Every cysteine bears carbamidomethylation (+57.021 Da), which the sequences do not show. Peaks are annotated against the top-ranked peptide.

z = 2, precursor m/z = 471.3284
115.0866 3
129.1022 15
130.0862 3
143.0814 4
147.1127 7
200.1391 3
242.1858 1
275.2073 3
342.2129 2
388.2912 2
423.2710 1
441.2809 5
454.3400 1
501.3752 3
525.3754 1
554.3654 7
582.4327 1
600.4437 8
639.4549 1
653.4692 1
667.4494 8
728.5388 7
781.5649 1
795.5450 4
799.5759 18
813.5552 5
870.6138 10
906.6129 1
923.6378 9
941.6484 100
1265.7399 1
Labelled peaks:
y1 +K	147.1127
y2 +K	275.2073
y3 +L	388.2912
y4 +I	501.3752
y5 +V	600.4437
y6 +K	728.5388
y7 +A	799.5759
y8 +A	870.6138
b2 +AA	143.0814
b4 +AK	342.2129
b5 +V	441.2809
b6 +I	554.3654
b7 +L	667.4494
b8 +K	795.5450
y1-H2O	129.1022
y1-NH3	130.0862
b5-H2O	423.2710
a2	115.0866
a7	639.4549
prec	941.6484
int. AK	200.1391
int. LK	242.1858
int. KVIL	454.3400
Sequence: AAAKVILKK
Estimated confidence: 99%
Modifications: none
Molecular formula: C44H84N12O10
Monoisotopic mass: 940.6433 Da
Protein match: Centromere protein W (CENPW, Q5EE01)
Order not fixed by the main ion series: none

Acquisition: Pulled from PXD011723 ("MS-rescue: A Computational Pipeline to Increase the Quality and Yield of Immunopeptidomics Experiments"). The sample under study is from Homo sapiens. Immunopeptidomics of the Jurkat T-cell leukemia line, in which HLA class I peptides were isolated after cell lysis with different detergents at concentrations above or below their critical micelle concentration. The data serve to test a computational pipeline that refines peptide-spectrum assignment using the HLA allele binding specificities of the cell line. Detergent lysis, W6/32 anti-HLA class I immunoprecipitation, acid elution, reversed-phase prefractionation pooled into two fractions (odd/even), nano-UPLC-MS/MS on Orbitrap Fusion Lumos, unspecific cleavage, label-free. A protease was not used on the sample before the peptides were measured. Instrument: Orbitrap Fusion Lumos.